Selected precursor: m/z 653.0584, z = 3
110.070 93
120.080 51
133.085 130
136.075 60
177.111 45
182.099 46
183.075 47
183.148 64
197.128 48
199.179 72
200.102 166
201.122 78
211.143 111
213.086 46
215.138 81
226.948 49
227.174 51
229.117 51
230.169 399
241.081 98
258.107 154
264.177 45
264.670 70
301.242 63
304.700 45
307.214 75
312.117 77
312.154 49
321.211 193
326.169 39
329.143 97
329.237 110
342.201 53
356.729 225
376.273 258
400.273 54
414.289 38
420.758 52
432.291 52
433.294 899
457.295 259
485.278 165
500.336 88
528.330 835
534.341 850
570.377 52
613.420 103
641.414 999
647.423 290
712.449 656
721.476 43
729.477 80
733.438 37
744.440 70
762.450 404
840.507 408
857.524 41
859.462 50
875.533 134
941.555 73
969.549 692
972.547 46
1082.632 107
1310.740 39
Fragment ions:
ion	m/z
int. LT-H2O	197.13
int. LL-CO	199.18
int. QA	200.10
int. LD-CO	201.12
int. LT	215.14
int. LL	227.17
int. LD	229.12
cleaved tag	230.17
int. QE	258.11
a1	301.24
int. AQE	329.14
b1	329.24
int. LLD	342.20
y1	376.27
y2	433.29
b2	457.30
a3	500.34
b3	528.33
y3	534.34
a4	613.42
b4	641.41
y4	647.42
b5	712.45
y5-H2O	744.44
y5	762.45
b6	840.51
y6-H2O	857.52
y6	875.53
a7	941.56
b7	969.55
b8	1082.63
b10	1310.74
Best candidate: [+229.1629]-VQAIAQELLDLTGK[+229.1629] (99%)
Mods: a TMT 6/10/11-plex tag on the N-terminus and a TMT 6/10/11-plex tag on K14
Theoretical neutral mass: 1956.1661 Da
Residues the ladder does not order: none

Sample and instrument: Cleaved with trypsin. For these spectra the fragmentation method was HCD.